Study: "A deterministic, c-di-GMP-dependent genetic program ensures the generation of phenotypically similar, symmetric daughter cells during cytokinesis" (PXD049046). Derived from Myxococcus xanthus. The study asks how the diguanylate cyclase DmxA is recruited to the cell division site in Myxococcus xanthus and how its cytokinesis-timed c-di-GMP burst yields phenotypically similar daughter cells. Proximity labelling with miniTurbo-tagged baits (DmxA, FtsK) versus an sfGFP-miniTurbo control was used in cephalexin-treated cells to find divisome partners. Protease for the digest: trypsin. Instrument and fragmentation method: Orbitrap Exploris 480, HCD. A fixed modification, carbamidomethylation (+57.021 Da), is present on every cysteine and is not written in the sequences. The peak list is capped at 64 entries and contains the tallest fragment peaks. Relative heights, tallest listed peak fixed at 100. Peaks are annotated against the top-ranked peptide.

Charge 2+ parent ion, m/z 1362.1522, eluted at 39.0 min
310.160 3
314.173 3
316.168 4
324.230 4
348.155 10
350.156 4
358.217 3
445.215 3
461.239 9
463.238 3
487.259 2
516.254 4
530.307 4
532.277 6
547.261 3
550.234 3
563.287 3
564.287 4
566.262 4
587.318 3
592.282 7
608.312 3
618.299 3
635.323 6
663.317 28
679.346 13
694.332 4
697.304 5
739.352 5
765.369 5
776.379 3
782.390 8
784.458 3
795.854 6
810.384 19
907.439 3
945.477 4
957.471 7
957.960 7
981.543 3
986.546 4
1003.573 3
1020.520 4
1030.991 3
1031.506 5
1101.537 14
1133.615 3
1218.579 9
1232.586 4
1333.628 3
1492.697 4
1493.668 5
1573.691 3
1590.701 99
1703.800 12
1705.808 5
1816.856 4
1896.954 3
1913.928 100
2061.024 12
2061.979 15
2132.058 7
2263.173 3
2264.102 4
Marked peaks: 530.307 -> y4 | 945.477 -> y8 | 1218.579 -> y10 | 1333.628 -> y11 | 1493.668 -> y12 | 1590.701 -> y13 | 795.854 -> y13(2+) | 1703.800 -> y14 | 1816.856 -> y15 | 1913.928 -> y16 | 957.471 -> y16(2+) | 2061.024 -> y17 | 1030.991 -> y17(2+) | 2132.058 -> y18 | 348.155 -> b3 | 461.239 -> b4 | 592.282 -> b5 | 663.317 -> b6 | 810.384 -> b7 | 907.439 -> b8 | 1020.520 -> b9 | 1133.615 -> b10 | 1573.691 -> y13-17 | 564.287 -> a5 | 635.323 -> a6 | 782.390 -> a7 | 314.173 -> AEL internal | 316.168 -> LMA internal | 324.230 -> PII internal | 350.156 -> MAF internal | 445.215 -> AELM internal | 463.238 -> LMAF internal
Rank 1: FAELMAFPIIPCDLCGTQENLQR (confidence 99%)
PTMs: only the fixed ones
Chemical formula: C119H187N31O36S3
Calculated mass: 2722.2917 Da
Precursor mass error: -0.7 ppm
Explained intensity: 73%
Taxon: Myxococcus xanthus